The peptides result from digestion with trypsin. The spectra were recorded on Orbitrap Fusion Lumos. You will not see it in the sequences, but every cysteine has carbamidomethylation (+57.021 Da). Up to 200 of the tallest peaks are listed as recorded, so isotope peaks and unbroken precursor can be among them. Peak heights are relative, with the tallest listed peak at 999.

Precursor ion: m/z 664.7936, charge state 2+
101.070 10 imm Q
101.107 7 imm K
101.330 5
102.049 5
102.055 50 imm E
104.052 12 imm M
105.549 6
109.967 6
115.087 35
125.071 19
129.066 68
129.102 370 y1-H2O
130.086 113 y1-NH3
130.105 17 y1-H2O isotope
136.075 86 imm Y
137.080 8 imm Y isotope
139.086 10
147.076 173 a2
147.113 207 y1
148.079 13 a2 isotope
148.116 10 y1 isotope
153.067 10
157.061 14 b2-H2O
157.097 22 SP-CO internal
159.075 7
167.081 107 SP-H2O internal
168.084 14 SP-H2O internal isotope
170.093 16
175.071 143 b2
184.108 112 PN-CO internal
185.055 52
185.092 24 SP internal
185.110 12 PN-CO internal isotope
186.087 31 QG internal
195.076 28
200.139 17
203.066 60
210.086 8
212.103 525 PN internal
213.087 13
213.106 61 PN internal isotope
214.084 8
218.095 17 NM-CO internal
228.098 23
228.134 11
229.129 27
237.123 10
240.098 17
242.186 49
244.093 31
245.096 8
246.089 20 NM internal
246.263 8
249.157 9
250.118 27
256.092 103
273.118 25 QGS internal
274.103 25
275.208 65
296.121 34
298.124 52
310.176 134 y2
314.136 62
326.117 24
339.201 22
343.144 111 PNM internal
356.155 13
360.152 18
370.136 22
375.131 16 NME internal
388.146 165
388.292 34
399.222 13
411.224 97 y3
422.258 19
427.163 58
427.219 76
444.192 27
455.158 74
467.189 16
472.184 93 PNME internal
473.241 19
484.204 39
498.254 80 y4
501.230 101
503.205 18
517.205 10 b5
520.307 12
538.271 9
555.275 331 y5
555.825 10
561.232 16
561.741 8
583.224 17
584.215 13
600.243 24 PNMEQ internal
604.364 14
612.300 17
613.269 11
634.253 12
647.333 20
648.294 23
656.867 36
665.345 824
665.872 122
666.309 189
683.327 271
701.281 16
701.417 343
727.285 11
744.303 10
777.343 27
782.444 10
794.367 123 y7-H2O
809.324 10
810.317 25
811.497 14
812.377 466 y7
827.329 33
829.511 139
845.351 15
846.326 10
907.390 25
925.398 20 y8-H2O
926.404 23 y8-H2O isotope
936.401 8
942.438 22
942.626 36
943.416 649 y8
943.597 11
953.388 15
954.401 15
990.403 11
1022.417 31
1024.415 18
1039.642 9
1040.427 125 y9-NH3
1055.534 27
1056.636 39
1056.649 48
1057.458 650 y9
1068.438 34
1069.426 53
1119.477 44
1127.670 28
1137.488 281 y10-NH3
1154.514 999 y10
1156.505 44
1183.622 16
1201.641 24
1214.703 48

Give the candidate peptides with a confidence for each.
SSPNMEQGSTYK (prob. 99%)